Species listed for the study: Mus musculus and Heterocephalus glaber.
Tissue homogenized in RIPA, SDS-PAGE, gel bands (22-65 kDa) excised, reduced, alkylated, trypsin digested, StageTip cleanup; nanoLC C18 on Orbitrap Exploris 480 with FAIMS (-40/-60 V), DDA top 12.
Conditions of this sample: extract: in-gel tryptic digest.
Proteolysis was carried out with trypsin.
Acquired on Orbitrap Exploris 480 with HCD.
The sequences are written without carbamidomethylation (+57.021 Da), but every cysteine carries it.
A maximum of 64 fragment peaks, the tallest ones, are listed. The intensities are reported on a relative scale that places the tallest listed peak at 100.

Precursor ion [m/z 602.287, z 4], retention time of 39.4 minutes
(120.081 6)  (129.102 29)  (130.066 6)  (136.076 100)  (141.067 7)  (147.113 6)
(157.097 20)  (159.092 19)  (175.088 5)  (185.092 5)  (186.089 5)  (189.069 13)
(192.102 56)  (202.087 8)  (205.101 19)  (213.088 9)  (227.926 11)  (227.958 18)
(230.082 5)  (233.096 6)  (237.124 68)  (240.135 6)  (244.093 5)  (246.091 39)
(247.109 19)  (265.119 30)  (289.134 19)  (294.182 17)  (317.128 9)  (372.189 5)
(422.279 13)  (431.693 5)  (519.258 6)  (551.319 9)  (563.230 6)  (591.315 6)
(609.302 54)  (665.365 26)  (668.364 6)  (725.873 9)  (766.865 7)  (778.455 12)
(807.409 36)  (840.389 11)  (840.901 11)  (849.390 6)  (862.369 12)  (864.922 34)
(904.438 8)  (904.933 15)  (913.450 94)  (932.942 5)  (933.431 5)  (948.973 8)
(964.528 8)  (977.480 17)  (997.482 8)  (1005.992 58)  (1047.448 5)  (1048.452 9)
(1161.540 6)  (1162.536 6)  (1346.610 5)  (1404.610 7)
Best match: YTMGGAPDYDRSQWLNEKFK
Estimated confidence: 99%
PTMs: none; Molecular formula: C108H156N28O33S; Calculated monoisotopic mass: 2405.1110 Da; Share of listed intensity explained: 76%; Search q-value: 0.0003; Protein's organism: Heterocephalus glaber; Measured neutral mass: 2405.119 Da; Order not shown by the fragments: Y1-T2, R11-Q13
Ion assignments:
y1: 147.113
y2: 294.182
y3: 422.279
y4: 551.319
y5: 665.365
y6: 778.455
y7: 964.528
y10^2+: 668.364
y11^2+: 725.873
y12^2+: 807.409
y13^2+: 864.922
y14^2+: 913.450
y14^3+: 609.302
y15^2+: 948.973
y16^2+: 977.480
y17^2+: 1005.992
b2: 265.119
y1-H2O: 129.102
y14-H2O^2+: 904.438
y14-NH3^2+: 904.933
y17-NH3^2+: 997.482
b2-H2O: 247.109
b6-H2O: 563.230
a2: 237.124
PD-CO internal: 185.092
GGA internal: 186.089
MG internal: 189.069
TM-CO internal: 205.101
PD internal: 213.088
TM internal: 233.096
NE internal: 244.093
MGG internal: 246.091
MGGA internal: 317.128
NEK internal: 372.189
NEKF internal: 519.258
imm F: 120.081
imm Y: 136.076
imm W: 159.092